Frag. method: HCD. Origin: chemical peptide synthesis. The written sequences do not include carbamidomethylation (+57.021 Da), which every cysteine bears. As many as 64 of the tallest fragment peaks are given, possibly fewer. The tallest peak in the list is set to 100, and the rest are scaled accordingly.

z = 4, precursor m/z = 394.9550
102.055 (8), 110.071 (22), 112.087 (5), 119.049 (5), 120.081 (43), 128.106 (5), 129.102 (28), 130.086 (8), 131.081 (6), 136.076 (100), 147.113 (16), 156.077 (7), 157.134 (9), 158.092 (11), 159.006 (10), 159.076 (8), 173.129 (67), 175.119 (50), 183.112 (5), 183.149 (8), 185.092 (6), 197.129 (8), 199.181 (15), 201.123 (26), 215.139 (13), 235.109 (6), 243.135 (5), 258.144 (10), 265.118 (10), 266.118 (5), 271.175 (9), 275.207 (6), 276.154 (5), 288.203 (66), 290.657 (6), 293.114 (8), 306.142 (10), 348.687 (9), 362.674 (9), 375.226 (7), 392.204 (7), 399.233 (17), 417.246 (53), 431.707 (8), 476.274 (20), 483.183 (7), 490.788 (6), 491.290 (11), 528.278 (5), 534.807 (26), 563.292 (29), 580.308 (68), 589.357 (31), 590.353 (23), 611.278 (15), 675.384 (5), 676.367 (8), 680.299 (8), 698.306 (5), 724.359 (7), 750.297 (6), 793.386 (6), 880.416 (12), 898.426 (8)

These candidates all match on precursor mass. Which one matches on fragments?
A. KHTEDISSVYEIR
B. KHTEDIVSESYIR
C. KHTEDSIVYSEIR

The answer is A.

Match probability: 0.99
Fragment annotation: 102.055 (Imm-E), 110.071 (Imm-H), 112.087 (Imm-R-NH3), 136.076 (Imm-Y), 158.092 (y1-NH3), 173.129 (IS-CO internal), 175.119 (y1), 183.112 (IS-H2O internal), 201.123 (IS internal), 215.139 (EI-CO internal), 243.135 (EI internal), 265.118 (YE-CO internal), 271.175 (y2-NH3), 288.203 (y2), 290.657 (y4^2+), 293.114 (YE internal), 306.142 (b5^2+), 399.233 (y3-H2O), 417.246 (y3), 483.183 (HTED internal), 580.308 (y4), 611.278 (b5), 724.359 (b6), 793.386 (b7-H2O), 880.416 (b8-H2O), 898.426 (b8)